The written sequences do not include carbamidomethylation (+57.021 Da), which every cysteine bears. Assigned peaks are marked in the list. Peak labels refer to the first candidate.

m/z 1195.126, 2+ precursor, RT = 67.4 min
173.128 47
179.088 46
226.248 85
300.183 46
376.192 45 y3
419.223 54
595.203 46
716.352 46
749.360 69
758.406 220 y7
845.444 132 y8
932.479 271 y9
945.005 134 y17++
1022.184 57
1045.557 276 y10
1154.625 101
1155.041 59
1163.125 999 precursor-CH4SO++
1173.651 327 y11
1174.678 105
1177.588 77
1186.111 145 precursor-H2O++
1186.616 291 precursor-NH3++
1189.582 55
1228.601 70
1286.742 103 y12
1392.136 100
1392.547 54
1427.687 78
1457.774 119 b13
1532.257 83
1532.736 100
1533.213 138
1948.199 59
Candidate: GNTLDNDIM[Oxidation]LIKLSSPATLNSR, probability 0.90
Molecular formula: C100H173N29O36S
Intensity explained: 66%
Cleavages seen: 8 of 21
Organism: Sus scrofa

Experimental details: The specimen is from Homo sapiens. Sample conditions: strain: HUVEC; material: endothelial cell lysate; extract: EZH2 immunoprecipitate. Proteins were digested with trypsin. Instrument: Orbitrap Exploris 240 (fragmentation by HCD).